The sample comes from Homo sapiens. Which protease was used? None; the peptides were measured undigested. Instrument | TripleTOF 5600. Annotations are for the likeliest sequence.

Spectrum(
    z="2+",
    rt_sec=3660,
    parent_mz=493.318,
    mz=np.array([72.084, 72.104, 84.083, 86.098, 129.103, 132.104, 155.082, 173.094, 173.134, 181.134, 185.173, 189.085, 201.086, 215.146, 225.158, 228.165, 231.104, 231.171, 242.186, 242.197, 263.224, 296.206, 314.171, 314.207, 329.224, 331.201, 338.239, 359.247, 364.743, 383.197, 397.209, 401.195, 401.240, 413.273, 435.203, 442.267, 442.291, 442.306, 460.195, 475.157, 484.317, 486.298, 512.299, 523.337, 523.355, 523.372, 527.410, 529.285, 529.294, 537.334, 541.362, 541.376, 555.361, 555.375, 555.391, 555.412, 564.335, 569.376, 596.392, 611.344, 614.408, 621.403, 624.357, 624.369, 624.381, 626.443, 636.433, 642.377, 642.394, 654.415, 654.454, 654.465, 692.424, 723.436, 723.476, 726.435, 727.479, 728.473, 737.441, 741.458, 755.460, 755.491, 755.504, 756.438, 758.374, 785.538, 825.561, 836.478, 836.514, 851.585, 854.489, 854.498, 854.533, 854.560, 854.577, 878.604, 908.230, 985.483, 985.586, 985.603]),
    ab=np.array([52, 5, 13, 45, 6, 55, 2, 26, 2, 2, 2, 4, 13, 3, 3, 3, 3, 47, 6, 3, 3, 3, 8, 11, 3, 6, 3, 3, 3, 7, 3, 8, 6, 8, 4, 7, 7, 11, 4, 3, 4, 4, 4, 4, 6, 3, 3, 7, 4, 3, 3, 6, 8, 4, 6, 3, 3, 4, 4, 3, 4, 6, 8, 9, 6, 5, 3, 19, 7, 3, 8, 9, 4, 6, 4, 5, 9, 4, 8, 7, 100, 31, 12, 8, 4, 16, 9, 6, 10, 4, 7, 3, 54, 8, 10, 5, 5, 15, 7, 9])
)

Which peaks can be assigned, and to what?
84.08 [imm(K-NH3)], 86.10 [imm(L/I)], 132.10 [y1], 173.09 [a2], 201.09 [b2], 231.17 [y2], 242.19 [internal LK], 314.17 [b3], 314.21 [internal SLL], 413.27 [internal SLLV], 442.27 [b4], 442.31 [internal LKSL], 484.32 [p-H2O^2], 529.29 [b5], 624.37 [b6-H2O], 642.38 [b6], 654.45 [y6-H2O], 727.48 [a7], 728.47 [a7+i], 737.44 [b7-H2O], 755.46 [b7], 785.54 [y7], 836.51 [b8-H2O], 854.53 [b8]

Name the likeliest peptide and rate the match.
{"AELKSLLVL": "99%"}

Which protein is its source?
Mdm2-binding protein (MTBP, Q96DY7), residues 497 to 505.

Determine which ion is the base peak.
The peak at m/z 755.460 comes from b7, that is, the first 7 residues (AELKSLL), charge 1+.